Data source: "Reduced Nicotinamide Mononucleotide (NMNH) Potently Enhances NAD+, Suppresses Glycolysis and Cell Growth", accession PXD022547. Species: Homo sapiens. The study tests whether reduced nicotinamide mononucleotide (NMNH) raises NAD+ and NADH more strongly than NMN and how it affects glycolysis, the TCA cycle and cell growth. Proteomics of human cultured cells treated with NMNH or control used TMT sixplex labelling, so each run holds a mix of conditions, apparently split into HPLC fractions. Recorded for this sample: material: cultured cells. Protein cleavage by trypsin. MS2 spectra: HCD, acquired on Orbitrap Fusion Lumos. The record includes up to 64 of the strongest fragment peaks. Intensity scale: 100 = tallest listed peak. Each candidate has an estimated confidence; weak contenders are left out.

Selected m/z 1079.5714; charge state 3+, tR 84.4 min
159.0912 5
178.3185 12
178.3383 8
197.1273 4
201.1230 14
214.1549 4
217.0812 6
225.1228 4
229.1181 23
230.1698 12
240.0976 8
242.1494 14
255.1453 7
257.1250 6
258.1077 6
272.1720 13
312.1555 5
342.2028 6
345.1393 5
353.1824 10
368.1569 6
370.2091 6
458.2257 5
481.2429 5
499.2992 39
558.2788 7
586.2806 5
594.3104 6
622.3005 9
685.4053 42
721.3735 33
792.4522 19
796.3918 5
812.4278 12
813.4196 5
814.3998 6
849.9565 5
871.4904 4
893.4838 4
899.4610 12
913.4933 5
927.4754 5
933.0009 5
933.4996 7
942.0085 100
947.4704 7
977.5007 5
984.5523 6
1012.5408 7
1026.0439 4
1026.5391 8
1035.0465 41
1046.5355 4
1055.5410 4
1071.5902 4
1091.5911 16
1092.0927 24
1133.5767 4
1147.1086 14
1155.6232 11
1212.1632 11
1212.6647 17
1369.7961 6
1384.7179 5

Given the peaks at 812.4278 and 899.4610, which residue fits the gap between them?
The two peaks differ by 87.0332; this matches serine (S), residue mass 87.0320.

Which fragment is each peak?
272.1720 [y2] | 499.2992 [y4] | 812.4278 [y7] | 899.4610 [y8] | 1012.5408 [y9] | 1369.7961 [y10] | 685.4053 [y10++] | 792.4522 [y12++] | 849.9565 [y13++] | 893.4838 [y14++] | 942.0085 [y15++] | 1035.0465 [y16++] | 1091.5911 [y17++] | 1155.6232 [y18++] | 1212.1632 [y19++] | 229.1181 [b2] | 342.2028 [b3] | 558.2788 [b5] | 814.3998 [b7] | 927.4754 [b8] | 1055.5410 [b9] | 255.1453 [y2-NH3] | 933.0009 [y15-H2O++] | 933.4996 [y15-NH3++] | 1026.0439 [y16-H2O++] | 1026.5391 [y16-NH3++] | 1147.1086 [y18-NH3++] | 796.3918 [b7-H2O] | 201.1230 [a2] | 214.1549 [internal QL-CO] | 217.0812 [internal SE] | 240.0976 [internal EQ-H2O] | 242.1494 [internal QL] | 257.1250 [internal QQ] | 258.1077 [internal EQ] | 345.1393 [internal SEQ] | 370.2091 [internal QQL] | 458.2257 [internal LSEQ] | 159.0912 [imm. W] | 230.1698 [tag ion] | 1092.0927 [y17++ isotope] | 1212.6647 [y19++ isotope]

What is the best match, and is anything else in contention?
#1 VELSEQQLQLWPSDVDK[TMT6plex]LSPTDNLPR - 99%